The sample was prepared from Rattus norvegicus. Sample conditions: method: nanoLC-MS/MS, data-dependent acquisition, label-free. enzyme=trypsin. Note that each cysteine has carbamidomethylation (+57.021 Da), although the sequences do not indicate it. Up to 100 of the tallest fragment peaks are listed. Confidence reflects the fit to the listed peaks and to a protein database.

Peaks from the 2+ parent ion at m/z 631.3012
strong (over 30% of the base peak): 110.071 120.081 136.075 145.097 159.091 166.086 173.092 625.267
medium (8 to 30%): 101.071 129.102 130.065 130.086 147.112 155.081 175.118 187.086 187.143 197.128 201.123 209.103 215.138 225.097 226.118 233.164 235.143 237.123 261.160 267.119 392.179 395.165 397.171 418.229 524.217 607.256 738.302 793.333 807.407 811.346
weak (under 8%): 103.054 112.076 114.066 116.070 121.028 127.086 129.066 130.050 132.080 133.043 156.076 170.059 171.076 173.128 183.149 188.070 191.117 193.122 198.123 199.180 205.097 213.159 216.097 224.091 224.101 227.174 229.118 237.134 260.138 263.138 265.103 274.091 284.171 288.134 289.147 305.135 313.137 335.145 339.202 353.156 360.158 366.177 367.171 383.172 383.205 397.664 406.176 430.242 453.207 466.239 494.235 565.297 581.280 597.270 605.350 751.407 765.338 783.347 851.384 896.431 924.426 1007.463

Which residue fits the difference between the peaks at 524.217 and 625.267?
The gap amounts to 101.050; the matching residue is threonine (T) at residue mass 101.048.

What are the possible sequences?
HSQGNTWLTAF (very high)

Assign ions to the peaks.
imm(Q) 101.07, imm(H) 110.07, imm(F) 120.08, int(TA-CO) 145.10, int(TA-H2O) 155.08, imm(W) 159.09, y1 166.09, int(TA) 173.09, int(LT-CO) 187.14, int(LT-H2O) 197.13, int(LT) 215.14, int(SQ) 216.10, b2 225.10, y2 237.12, int(TW-CO) 260.14, int(TW) 288.13, b6++ 313.14, b3-H2O 335.15, b3 353.16, b7-H2O++ 397.17, b7-NH3++ 397.66, b7++ 406.18, b5 524.22, a6 597.27, b6-H2O 607.26, b6 625.27, a7 783.35, b7-H2O 793.33, b7 811.35, a8 896.43, b8 924.43, b9-H2O 1007.46